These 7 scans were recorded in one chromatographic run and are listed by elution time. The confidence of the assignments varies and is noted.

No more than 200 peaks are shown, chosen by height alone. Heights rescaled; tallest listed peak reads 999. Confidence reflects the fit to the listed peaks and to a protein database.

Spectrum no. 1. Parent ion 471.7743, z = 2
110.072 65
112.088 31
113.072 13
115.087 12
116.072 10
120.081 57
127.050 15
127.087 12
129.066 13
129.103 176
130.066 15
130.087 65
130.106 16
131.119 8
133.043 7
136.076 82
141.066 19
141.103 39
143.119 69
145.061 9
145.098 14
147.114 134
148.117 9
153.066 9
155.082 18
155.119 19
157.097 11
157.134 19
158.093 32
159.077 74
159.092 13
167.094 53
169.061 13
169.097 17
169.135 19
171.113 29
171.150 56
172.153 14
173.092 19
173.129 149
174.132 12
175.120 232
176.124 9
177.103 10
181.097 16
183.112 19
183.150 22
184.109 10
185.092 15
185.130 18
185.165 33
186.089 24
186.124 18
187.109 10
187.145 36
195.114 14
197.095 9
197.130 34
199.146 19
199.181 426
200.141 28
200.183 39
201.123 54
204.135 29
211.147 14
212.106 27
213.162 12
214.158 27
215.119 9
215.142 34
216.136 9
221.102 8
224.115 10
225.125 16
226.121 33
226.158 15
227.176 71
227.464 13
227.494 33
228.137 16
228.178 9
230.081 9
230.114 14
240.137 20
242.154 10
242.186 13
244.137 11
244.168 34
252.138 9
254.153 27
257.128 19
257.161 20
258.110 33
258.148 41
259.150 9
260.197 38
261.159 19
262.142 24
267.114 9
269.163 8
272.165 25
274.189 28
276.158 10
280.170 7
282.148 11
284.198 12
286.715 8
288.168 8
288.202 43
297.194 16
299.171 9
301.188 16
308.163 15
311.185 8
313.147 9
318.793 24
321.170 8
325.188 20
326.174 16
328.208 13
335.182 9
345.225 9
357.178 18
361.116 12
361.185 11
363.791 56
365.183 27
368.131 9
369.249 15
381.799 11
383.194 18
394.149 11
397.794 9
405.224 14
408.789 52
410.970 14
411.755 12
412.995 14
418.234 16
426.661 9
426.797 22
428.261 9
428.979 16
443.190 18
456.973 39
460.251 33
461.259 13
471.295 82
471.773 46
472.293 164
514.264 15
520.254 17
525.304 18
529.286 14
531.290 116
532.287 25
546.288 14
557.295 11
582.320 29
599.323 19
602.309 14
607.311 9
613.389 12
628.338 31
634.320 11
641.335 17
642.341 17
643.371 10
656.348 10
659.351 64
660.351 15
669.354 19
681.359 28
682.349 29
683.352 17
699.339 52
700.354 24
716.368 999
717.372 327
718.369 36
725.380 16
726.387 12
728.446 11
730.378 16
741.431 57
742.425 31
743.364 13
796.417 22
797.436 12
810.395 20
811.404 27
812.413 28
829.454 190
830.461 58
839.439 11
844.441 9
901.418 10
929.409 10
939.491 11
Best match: IIGQAE[Carbamidomethyl]VR
ID confidence: probable, 90%
Other contenders: nothing close
Molecular formula: C40H71N13O13; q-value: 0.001; Measured neutral mass: 941.534 Da
Interpreted peaks: Imm-R-NH3 = 112.088 | IG-CO internal = 143.119 | y1-NH3 = 158.093 | IG internal = 171.113 | y1 = 175.120 | y1 13C = 176.124 | GQ internal = 186.089 | a2 = 199.181 | a2 13C = 200.183 | b2 = 227.176 | AE[Carbamidomethyl]-CO internal = 230.114 | y2-NH3 = 257.161 | AE[Carbamidomethyl] internal = 258.110 | y2 = 274.189 | b3 = 284.198 | IGQ internal = 299.171 | y5-H2O++ = 321.170 | AE[Carbamidomethyl]V internal = 357.178 | GQAE[Carbamidomethyl] internal = 443.190 | y3 = 460.251 | y3 13C = 461.259 | prec++ = 471.773 | y4-NH3 = 514.264 | y4 = 531.290 | y5-H2O = 641.335 | y5 = 659.351 | y5 13C = 660.351 | b6 = 669.354 | y6-NH3 = 699.339 | y6 = 716.368 | y6 13C = 717.372 | y6 13C2 = 718.369 | y7 = 829.454 | y7 13C = 830.461

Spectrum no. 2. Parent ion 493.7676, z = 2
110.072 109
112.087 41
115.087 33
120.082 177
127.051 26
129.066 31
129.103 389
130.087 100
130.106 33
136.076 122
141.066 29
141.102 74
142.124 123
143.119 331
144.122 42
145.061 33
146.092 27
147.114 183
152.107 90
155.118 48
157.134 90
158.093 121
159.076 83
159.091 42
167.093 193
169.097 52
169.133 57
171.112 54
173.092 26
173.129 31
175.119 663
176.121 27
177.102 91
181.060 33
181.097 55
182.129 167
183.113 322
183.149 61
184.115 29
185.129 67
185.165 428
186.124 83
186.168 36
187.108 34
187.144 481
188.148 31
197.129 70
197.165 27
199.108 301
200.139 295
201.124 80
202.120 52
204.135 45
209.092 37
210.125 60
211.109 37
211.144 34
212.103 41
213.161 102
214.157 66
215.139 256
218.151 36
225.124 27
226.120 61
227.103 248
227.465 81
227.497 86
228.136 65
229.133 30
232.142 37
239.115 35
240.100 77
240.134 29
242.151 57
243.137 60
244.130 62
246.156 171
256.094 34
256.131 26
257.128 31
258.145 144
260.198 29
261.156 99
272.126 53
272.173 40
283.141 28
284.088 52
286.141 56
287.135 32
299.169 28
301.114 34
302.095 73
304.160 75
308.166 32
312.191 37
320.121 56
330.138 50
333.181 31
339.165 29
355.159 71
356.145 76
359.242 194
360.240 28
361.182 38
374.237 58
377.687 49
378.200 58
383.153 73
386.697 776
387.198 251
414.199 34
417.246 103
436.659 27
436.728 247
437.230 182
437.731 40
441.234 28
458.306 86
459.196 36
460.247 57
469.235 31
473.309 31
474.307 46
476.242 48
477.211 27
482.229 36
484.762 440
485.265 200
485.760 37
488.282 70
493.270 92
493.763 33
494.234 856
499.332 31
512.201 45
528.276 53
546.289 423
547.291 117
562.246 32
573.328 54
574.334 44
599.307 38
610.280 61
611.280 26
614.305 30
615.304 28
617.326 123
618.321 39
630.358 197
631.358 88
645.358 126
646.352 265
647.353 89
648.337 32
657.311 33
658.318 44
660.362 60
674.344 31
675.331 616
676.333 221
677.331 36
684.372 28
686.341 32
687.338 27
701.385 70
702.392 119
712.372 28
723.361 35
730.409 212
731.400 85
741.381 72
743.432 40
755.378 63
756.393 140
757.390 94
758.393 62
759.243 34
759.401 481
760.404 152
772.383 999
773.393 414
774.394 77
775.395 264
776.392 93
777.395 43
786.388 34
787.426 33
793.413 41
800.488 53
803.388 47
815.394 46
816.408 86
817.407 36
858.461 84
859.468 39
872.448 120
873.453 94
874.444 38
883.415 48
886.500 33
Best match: QQLEELAR
ID confidence: likely, 80%
Other contenders: nothing close
Measured neutral mass: 985.521 Da
Interpreted peaks: Imm-R-NH3 = 112.087 | y1-NH3 = 158.093 | y1 = 175.119 | y1 13C = 176.121 | a2 = 229.133 | b2-H2O = 239.115 | b2-NH3 = 240.100 | y2 = 246.156 | b2 = 257.128 | y3 = 359.242 | b4-NH3 = 482.229 | prec-H2O++ = 484.762 | prec-H2O++ 13C = 485.265 | y4 = 488.282 | y5-H2O = 599.307 | b5-H2O = 610.280 | b5-H2O 13C = 611.280 | y5 = 617.326 | b6-H2O = 723.361 | y6 = 730.409 | b6 = 741.381 | y7 = 858.461 | y7 13C = 859.468

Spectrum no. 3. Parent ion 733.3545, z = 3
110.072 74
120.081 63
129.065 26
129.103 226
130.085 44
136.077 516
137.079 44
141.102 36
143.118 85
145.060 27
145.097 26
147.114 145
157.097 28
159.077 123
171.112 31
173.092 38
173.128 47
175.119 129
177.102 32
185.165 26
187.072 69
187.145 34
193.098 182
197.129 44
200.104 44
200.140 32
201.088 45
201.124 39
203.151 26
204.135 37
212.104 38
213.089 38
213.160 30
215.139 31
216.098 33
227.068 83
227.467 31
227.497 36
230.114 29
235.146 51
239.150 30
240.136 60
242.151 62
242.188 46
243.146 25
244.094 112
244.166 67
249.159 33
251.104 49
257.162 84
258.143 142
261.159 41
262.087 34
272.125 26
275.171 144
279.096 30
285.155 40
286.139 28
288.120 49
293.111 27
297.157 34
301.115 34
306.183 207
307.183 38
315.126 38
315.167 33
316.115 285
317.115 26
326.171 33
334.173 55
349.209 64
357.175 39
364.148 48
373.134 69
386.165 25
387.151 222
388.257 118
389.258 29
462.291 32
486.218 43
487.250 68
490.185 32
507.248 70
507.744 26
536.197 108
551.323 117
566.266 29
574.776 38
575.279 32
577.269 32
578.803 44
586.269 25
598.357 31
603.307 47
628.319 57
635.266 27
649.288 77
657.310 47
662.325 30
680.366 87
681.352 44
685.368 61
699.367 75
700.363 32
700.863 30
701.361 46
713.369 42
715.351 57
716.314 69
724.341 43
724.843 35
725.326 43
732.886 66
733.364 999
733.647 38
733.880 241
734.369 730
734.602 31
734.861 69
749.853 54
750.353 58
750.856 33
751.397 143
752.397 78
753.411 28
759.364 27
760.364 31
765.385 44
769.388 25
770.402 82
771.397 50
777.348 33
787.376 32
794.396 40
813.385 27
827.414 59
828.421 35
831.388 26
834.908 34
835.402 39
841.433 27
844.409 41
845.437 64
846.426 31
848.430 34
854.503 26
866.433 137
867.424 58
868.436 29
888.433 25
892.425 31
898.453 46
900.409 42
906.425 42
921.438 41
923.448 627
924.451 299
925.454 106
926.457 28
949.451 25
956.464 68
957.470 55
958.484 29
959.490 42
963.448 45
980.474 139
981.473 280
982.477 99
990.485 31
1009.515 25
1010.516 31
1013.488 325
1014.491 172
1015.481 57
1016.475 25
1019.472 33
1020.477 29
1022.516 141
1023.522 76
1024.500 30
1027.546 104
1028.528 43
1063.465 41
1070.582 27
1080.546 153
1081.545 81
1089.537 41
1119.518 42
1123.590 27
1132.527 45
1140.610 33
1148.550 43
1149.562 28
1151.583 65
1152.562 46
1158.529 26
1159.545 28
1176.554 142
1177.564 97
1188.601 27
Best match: LKEAE[Carbamidomethyl]AAGADYVGDAEYIQK
ID confidence: unlikely, 35%
Other contenders: LKE[Carbamidomethyl]AEAAGADYVGDAEYIQK - unlikely, 30%
Too few site-determining ions to place the modification firmly.
Measured neutral mass: 2197.042 Da
Interpreted peaks (first sequence): y1-H2O = 129.103 | y1-NH3 = 130.085 | Imm-Y = 136.077 | Imm-Y 13C = 137.079 | y1 = 147.114 | AAG internal = 200.104 | b2 = 242.188 | GAD internal = 244.094 | y2-H2O = 257.162 | y2-NH3 = 258.143 | VGD internal = 272.125 | y2 = 275.171 | DAE internal = 316.115 | DAE internal 13C = 317.115 | AEY internal = 364.148 | GDAE internal = 373.134 | E[Carbamidomethyl]AAG internal = 386.165 | EAE[Carbamidomethyl] internal = 387.151 | y3 = 388.257 | y3 13C = 389.258 | b10++ = 507.248 | y4 = 551.323 | b5 = 628.319 | y5 = 680.366 | b6-H2O = 681.352 | b6 = 699.367 | b14++ = 724.341 | b14++ 13C = 724.843 | y14++ = 750.353 | y14++ 13C = 750.856 | y6 = 751.397 | y6 13C = 752.397 | b7 = 770.402 | y15-NH3++ = 777.348 | b8 = 827.414 | b8 13C = 828.421 | y7-H2O = 848.430 | y7 = 866.433 | b9 = 898.453 | y8-NH3 = 906.425 | y8 = 923.448 | y8 13C = 924.451 | y8 13C2 = 925.454 | y8 13C3 = 926.457 | b10 = 1013.488 | b10 13C = 1014.491 | y9 = 1022.516 | y9 13C = 1023.522 | b11-H2O = 1158.529 | b11-NH3 = 1159.545 | b11 = 1176.554 | b11 13C = 1177.564

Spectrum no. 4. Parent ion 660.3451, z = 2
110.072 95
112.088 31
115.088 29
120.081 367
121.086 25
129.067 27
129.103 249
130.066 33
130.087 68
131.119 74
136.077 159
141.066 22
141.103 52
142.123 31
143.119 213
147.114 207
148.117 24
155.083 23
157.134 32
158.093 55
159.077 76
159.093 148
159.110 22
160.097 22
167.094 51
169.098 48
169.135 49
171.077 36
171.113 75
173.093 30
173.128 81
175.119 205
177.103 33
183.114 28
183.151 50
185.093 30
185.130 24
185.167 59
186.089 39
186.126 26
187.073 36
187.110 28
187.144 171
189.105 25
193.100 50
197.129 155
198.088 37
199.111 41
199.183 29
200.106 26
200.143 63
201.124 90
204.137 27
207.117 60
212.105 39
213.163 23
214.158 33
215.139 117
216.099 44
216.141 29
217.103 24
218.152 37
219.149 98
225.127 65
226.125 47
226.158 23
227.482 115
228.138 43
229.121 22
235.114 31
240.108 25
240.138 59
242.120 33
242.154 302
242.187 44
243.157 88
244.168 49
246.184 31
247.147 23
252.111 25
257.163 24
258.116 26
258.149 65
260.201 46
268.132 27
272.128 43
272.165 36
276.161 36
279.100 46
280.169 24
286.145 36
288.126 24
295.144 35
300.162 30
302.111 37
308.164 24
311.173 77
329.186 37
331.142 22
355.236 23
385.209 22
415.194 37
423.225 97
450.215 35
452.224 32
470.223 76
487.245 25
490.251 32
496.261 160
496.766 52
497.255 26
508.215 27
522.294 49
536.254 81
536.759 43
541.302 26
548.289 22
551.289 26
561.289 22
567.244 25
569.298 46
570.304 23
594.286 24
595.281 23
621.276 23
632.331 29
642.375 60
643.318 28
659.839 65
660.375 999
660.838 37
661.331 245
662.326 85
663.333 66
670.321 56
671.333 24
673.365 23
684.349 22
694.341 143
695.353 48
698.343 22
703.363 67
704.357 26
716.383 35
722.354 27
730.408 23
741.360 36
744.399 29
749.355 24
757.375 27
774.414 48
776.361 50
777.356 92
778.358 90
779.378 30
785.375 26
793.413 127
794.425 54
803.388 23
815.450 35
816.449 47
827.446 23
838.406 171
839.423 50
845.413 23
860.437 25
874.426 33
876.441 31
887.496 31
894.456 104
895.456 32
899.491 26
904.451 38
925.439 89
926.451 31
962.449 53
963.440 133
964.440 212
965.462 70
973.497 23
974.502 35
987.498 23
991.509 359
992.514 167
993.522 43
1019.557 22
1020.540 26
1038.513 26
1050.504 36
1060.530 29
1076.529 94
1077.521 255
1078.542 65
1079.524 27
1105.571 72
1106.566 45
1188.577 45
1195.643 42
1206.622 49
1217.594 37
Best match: ITNPTVD[Carbamidomethyl]VFEK
ID confidence: probable, 90%
Other contenders: nothing close
Molecular formula: C59H94N14O20; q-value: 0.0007; Measured neutral mass: 1318.676 Da
Interpreted peaks: Imm-F = 120.081 | Imm-F 13C = 121.086 | y1-H2O = 129.103 | y1-NH3 = 130.087 | y1 = 147.114 | y1 13C = 148.117 | a2 = 187.144 | b2-H2O = 197.129 | b2 = 215.139 | b2 13C = 216.141 | y2-H2O = 258.149 | y2 = 276.161 | b3-H2O = 311.173 | b3 = 329.186 | y3 = 423.225 | PTVD[Carbamidomethyl] internal = 470.223 | y8++ = 496.261 | y8++ 13C = 496.766 | y4 = 522.294 | PTVD[Carbamidomethyl]V internal = 569.298 | PTVD[Carbamidomethyl]V internal 13C = 570.304 | y5 = 694.341 | y6 = 793.413 | y7-H2O = 876.441 | y7 = 894.456 | y7 13C = 895.456 | y8-H2O = 973.497 | y8-NH3 = 974.502 | y8 = 991.509 | y8 13C = 992.514 | y8 13C2 = 993.522 | y9 = 1105.571 | y9 13C = 1106.566 | y10-H2O = 1188.577 | y10 = 1206.622

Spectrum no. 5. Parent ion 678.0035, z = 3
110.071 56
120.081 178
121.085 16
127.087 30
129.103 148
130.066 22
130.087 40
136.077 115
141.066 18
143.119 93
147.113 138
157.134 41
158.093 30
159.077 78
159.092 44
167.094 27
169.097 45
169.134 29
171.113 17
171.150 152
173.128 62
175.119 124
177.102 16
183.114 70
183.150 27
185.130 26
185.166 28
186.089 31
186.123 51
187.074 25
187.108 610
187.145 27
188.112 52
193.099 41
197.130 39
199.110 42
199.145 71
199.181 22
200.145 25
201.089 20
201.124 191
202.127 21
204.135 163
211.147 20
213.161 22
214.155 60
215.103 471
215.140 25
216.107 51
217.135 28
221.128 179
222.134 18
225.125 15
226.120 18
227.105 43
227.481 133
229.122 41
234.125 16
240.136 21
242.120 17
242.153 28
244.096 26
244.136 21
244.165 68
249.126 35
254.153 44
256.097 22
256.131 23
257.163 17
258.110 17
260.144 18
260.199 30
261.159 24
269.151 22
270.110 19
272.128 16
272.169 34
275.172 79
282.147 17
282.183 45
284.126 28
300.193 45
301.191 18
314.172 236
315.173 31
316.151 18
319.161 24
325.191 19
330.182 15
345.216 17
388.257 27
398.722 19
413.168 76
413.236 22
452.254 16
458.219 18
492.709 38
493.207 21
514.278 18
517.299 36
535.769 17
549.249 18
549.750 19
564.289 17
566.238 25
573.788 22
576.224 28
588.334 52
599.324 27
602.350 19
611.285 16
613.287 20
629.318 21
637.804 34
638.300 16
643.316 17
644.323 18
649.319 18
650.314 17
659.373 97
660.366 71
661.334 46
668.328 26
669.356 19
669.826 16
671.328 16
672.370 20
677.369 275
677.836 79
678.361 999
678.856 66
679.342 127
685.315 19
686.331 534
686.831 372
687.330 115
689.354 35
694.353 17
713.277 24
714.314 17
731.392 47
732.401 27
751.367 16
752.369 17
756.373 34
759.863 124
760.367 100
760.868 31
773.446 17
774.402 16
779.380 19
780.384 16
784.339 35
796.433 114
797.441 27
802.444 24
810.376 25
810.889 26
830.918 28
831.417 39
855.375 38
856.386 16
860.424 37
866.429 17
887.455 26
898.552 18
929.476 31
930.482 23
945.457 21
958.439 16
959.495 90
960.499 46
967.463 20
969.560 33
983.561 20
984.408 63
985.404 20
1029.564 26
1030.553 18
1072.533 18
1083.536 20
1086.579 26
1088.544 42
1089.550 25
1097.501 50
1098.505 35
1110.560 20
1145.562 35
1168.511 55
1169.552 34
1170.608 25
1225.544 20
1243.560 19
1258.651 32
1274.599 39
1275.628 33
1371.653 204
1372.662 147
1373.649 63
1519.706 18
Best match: DVVVTFPEE[Carbamidomethyl]YHAAELAGK
ID confidence: possible, 50%
Other contenders: DVVVTFPE[Carbamidomethyl]EYHAAELAGK - unlikely, 20%
Too few site-determining ions to place the modification firmly.
Measured neutral mass: 2030.989 Da
Interpreted peaks (first sequence): Imm-H = 110.071 | Imm-F = 120.081 | Imm-F 13C = 121.085 | y1-H2O = 129.103 | y1-NH3 = 130.087 | Imm-Y = 136.077 | y1 = 147.113 | LA-CO internal = 157.134 | VV-CO internal = 171.150 | VT-CO internal = 173.128 | VT-H2O internal = 183.114 | LA internal = 185.130 | y2-H2O = 186.123 | a2 = 187.108 | a2 13C = 188.112 | PE-CO internal = 199.110 | VV internal = 199.145 | AE internal = 201.089 | VT internal = 201.124 | VT internal 13C = 202.127 | y2 = 204.135 | b2 = 215.103 | b2 13C = 216.107 | TF-CO internal = 221.128 | TF-CO internal 13C = 222.134 | PE internal = 227.105 | TF internal = 249.126 | y3-H2O = 257.163 | y3 = 275.172 | VVT-H2O internal = 282.183 | VVT internal = 300.193 | b3 = 314.172 | b3 13C = 315.173 | y4 = 388.257 | y8++ = 398.722 | PEE[Carbamidomethyl] internal = 413.168 | b4 = 413.236 | y5 = 517.299 | y6 = 588.334 | y11++ = 637.804 | y11++ 13C = 638.300 | y7 = 659.373 | y12++ = 686.331 | y12++ 13C = 686.831 | y12++ 13C2 = 687.330 | y13++ = 759.863 | y13++ 13C = 760.367 | y13++ 13C2 = 760.868 | y8 = 796.433 | y8 13C = 797.441 | b8 = 887.455 | y9 = 959.495 | y9 13C = 960.499 | y10 = 1145.562 | y11 = 1274.599 | y12 = 1371.653 | y12 13C = 1372.662

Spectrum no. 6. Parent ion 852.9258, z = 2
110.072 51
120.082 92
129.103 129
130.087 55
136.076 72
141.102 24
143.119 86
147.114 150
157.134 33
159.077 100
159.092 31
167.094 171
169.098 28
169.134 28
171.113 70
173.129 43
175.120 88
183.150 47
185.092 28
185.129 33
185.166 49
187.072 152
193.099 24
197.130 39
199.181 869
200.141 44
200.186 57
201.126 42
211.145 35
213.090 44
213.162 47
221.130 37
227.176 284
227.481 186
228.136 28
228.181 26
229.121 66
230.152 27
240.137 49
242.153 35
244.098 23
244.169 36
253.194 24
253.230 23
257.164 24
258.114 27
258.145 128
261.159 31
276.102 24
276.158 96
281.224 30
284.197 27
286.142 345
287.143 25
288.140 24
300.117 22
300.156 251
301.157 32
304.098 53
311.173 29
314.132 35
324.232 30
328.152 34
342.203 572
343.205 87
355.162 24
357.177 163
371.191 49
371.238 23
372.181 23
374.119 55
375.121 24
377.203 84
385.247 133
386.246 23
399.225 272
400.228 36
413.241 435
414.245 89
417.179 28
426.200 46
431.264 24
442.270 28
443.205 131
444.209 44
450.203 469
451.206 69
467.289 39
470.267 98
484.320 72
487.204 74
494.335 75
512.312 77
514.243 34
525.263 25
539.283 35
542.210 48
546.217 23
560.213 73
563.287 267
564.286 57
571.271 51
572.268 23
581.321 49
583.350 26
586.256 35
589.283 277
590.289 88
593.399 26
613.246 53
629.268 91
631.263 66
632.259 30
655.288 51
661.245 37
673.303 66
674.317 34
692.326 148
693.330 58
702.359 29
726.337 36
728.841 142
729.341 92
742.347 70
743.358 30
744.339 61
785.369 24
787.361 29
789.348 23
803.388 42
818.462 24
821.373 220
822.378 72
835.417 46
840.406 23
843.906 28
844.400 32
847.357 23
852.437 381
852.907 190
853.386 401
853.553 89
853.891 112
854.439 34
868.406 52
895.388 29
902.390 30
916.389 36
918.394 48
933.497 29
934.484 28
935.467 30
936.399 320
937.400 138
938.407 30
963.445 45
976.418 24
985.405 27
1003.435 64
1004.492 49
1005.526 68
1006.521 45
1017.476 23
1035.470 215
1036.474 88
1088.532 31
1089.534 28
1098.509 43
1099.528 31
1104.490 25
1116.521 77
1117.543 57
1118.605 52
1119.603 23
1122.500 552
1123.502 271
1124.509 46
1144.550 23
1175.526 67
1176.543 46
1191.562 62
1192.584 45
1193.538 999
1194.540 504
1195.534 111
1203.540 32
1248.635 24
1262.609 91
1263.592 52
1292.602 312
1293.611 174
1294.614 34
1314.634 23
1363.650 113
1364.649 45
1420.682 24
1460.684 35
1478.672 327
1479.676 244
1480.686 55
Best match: LIDAVASVDED[Carbamidomethyl]IMEK
ID confidence: possible, 60%
Other contenders: LIDAVASVDEDIM[Carbamidomethyl]EK - unlikely, 15%
Too few site-determining ions to place the modification firmly.
Measured neutral mass: 1703.837 Da
Interpreted peaks (first sequence): y1-H2O = 129.103 | y1-NH3 = 130.087 | AV-CO internal = 143.119 | y1 = 147.114 | AS internal = 159.077 | AV internal = 171.113 | DA internal = 187.072 | a2 = 199.181 | a2 13C = 200.186 | ID-CO internal = 201.126 | b2 = 227.176 | b2 13C = 228.181 | ID internal = 229.121 | y2-H2O = 258.145 | y2 = 276.158 | D[Carbamidomethyl]I internal = 286.142 | D[Carbamidomethyl]I internal 13C = 287.143 | IDA internal = 300.156 | IDA internal 13C = 301.157 | b3 = 342.203 | b3 13C = 343.205 | DAVA internal = 357.177 | a4 = 385.247 | IDAV internal = 399.225 | IDAV internal 13C = 400.228 | b4 = 413.241 | b4 13C = 414.245 | D[Carbamidomethyl]IM internal = 417.179 | b5 = 512.312 | b6 = 583.350 | y5-H2O = 674.317 | y5 = 692.326 | y5 13C = 693.330 | y6 = 821.373 | y6 13C = 822.378 | y7-H2O = 918.394 | y7 = 936.399 | y7 13C = 937.400 | y7 13C2 = 938.407 | y8 = 1035.470 | y8 13C = 1036.474 | y9-H2O = 1104.490 | y9 = 1122.500 | y9 13C = 1123.502 | y9 13C2 = 1124.509 | y10-H2O = 1175.526 | y10 = 1193.538 | y10 13C = 1194.540 | y10 13C2 = 1195.534 | y11 = 1292.602 | y11 13C = 1293.611 | y11 13C2 = 1294.614 | y12 = 1363.650 | y12 13C = 1364.649 | y13 = 1478.672 | y13 13C = 1479.676 | y13 13C2 = 1480.686

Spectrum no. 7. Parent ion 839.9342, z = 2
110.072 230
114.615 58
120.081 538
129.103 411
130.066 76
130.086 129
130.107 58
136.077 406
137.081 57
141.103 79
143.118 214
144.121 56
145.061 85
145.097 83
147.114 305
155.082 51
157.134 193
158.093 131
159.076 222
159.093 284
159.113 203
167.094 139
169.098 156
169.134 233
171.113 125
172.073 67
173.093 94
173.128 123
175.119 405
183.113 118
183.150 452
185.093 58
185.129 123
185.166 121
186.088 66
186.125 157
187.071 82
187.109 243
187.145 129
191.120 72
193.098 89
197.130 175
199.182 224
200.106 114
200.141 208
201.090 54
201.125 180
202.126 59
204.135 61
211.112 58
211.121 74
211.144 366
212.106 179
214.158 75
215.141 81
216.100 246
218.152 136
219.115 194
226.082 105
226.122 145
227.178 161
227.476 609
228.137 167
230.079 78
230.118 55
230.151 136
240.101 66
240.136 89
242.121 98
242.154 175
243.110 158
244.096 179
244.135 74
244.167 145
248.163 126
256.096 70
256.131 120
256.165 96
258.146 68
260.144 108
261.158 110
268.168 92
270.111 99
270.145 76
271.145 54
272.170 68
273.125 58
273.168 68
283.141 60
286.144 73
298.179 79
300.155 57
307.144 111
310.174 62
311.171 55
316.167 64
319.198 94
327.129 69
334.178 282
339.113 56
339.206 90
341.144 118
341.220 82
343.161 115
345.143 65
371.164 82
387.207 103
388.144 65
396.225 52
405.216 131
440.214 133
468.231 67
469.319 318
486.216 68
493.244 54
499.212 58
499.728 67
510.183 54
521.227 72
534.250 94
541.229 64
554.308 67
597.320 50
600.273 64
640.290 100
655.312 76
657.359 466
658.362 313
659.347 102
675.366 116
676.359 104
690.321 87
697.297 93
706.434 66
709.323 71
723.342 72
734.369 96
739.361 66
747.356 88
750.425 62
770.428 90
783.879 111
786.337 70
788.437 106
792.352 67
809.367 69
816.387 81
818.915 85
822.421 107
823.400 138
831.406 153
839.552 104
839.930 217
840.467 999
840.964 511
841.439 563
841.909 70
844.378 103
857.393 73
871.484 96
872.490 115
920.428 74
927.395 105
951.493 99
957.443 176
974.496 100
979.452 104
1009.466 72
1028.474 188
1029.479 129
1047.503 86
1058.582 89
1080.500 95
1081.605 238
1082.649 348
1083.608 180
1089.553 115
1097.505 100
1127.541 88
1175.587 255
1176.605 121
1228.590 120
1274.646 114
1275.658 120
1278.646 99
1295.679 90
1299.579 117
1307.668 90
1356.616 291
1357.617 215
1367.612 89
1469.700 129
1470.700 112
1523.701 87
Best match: SVFAVSNE[Carbamidomethyl]INELATK
ID confidence: likely, 80%
Other contenders: nothing close
Measured neutral mass: 1677.854 Da
Interpreted peaks: Imm-F = 120.081 | y1-H2O = 129.103 | y1-NH3 = 130.086 | y1-H2O 13C = 130.107 | y1 = 147.114 | a2 = 159.113 | b2-H2O = 169.098 | b2 = 187.109 | y2-H2O = 230.151 | AVS-H2O internal = 240.136 | y2 = 248.163 | AVS internal = 258.146 | b3-H2O = 316.167 | y3 = 319.198 | b3 = 334.178 | b4-H2O = 387.207 | SNE[Carbamidomethyl] internal = 388.144 | b4 = 405.216 | y6-H2O = 657.359 | y6-H2O 13C = 658.362 | y6 = 675.366 | y7-H2O = 770.428 | y7 = 788.437 | y8 = 974.496 | y10 = 1175.587 | y11 = 1274.646 | y11 13C = 1275.658

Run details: Peptides were generated by digestion with trypsin. Acquired on Q Exactive HF with HCD.